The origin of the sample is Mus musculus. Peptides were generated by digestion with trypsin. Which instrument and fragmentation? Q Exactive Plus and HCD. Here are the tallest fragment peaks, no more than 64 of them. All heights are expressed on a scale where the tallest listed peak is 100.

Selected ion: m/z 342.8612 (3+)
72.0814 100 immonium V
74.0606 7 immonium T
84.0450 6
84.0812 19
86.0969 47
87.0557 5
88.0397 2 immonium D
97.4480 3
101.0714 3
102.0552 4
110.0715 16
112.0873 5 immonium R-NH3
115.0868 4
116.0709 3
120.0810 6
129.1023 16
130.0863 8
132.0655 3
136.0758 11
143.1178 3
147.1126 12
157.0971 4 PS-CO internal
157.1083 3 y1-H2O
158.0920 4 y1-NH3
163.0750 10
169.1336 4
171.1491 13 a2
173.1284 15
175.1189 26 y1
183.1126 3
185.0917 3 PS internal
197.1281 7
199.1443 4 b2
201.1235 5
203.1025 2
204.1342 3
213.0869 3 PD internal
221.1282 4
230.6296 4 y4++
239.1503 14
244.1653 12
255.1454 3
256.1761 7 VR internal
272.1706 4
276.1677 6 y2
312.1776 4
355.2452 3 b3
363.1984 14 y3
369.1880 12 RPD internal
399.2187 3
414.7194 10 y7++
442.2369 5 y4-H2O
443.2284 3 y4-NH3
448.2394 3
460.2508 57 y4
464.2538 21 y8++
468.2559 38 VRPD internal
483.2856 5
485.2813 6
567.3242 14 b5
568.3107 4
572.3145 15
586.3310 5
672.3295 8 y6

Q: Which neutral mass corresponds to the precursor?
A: The m/z less the proton mass (1.00728), all multiplied by 3, is 1025.562 Da.

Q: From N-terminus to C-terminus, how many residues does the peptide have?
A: 9 amino acid residues.

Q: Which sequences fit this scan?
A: VVRPDPSTR
Estimated confidence: 0.99

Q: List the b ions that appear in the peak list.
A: b2, b3 and b5.

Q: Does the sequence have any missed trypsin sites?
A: None.